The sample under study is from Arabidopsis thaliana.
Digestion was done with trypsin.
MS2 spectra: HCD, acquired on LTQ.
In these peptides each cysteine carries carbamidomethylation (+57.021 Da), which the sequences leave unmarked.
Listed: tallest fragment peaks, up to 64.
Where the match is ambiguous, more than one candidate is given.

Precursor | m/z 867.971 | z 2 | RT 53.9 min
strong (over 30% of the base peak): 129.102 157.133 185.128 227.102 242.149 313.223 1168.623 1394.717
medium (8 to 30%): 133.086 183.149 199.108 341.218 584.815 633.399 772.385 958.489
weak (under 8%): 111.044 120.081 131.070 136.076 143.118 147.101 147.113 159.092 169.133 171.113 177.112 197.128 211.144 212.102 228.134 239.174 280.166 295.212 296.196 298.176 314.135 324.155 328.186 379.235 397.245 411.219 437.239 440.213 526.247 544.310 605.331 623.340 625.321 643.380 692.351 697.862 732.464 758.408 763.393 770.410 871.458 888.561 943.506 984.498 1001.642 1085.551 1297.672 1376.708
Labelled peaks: 120.081 immonium F, 129.102 y1-H2O, 136.076 immonium Y, 143.118 internal IG-CO, 147.113 y1, 157.133 a2, 169.133 internal VP-CO, 171.113 internal IG, 183.149 internal PL-CO, 185.128 b2, 197.128 internal VP, 199.108 internal PE-CO, 211.144 internal PL, 227.102 internal PE, 242.149 b3, 280.166 internal PLS-H2O, 298.176 internal PLS, 313.223 a4, 324.155 internal PEP, 341.218 b4, 397.245 internal PLSV, 411.219 y3, 437.239 internal PEPL, 526.247 y4, 544.310 internal PLSVF, 584.815 y10²⁺, 623.340 internal PEPLSV, 625.321 y5, 643.380 internal PLSVFV, 697.862 y12²⁺, 772.385 y6, 871.458 y7, 958.489 y8, 1168.623 y10, 1297.672 y11, 1376.708 y12-H2O, 1394.717 y12
Peptide call: AIGVPEPLSVFVDTYK (prob. 0.99)
PTMs: none
Formula: C82H127N17O24
Calculated mass: 1733.9240 Da
Explained intensity: 83%
Bonds covered: 12 of 15
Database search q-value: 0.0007
Source protein: S-adenosylmethionine synthase 3 (METK3, Q9SJL8)
Taxon: Arabidopsis thaliana
Precursor neutral mass: 1733.927 Da
Termini: one end was not made by the enzyme
Order not shown by the fragments: A1-I2, P7-L8, T14-Y15